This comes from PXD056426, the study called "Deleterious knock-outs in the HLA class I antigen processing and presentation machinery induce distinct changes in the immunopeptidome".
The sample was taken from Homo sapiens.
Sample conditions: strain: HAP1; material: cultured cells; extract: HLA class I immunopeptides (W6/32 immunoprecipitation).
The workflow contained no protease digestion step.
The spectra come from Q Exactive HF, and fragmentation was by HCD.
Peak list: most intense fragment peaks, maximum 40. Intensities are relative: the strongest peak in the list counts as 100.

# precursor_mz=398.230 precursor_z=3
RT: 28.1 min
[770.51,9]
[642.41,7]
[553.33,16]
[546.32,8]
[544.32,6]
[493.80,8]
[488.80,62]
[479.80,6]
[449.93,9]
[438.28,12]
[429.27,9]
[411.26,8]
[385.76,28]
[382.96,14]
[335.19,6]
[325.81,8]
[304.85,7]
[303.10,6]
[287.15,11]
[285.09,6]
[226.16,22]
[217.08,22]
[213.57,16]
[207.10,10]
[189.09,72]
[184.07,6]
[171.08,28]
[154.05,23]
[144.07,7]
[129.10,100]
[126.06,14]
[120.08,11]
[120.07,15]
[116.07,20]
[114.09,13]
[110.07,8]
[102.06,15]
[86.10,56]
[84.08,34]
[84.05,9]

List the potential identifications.
SEFRPKIKST, 0.99

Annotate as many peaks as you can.
189.09 a(2)
488.80 y(8)²⁺
86.10 imm L/I
84.08 imm K-NH3
226.16 int PK
217.08 b(2)
553.33 y(9)²⁺
120.07 y(1)
102.06 y(1)-H2O
120.08 imm F
207.10 y(2)
84.05 imm E-H2O
493.80 b(8)²⁺
335.19 y(3)
544.32 y(9)-H2O²⁺
479.80 y(8)-H2O²⁺

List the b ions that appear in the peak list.
b2 and b8.

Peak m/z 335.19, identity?
m/z 335.19: y(3), the last 3 residues (KST), charge 1+.

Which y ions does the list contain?
y1, y2, y3, y8 and y9.

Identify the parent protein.
High mobility group protein B3 (HMGB3, O15347), residues 105 to 114.